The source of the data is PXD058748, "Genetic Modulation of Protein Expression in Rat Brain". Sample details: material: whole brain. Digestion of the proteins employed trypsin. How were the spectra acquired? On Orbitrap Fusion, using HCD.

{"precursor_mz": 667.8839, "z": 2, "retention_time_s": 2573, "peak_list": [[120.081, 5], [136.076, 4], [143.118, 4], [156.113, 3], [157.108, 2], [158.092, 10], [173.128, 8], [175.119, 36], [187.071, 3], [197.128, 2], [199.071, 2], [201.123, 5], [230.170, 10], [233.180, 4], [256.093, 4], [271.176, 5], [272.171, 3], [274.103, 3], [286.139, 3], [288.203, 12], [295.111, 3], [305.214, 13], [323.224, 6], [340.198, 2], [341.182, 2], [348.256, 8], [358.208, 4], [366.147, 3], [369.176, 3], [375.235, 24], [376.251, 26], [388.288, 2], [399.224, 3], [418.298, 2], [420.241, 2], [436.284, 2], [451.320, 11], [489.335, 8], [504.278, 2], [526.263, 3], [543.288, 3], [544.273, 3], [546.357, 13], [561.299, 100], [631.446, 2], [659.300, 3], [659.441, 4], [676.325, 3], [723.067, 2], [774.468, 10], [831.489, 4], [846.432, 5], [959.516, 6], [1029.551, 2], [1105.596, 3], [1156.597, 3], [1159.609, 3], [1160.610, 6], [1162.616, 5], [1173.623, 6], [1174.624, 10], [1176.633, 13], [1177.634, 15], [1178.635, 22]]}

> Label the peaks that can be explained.
y1-H2O = 157.108 | y1-NH3 = 158.092 | int. SI-CO = 173.128 | y1 = 175.119 | int. GE = 187.071 | int. SI = 201.123 | int. GES-H2O = 256.093 | y2-NH3 = 271.176 | int. GES = 274.103 | int. GLD = 286.139 | y2 = 288.203 | whole tag = 305.214 | a1 = 348.256 | y3-NH3 = 358.208 | y3 = 375.235 | b1 = 376.251 | int. LGLD = 399.224 | b2 = 489.335 | y4 = 504.278 | y5-H2O = 543.288 | y5-NH3 = 544.273 | b3 = 546.357 | y5 = 561.299 | a4 = 631.446 | y6-NH3 = 659.300 | b4 = 659.441 | y6 = 676.325 | b5 = 774.468 | b6 = 831.489 | y8 = 846.432 | y9 = 959.516 | b8-H2O = 1029.551

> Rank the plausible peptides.
[TMTpro]-ALGLDGESIR
Chance of being right: 0.99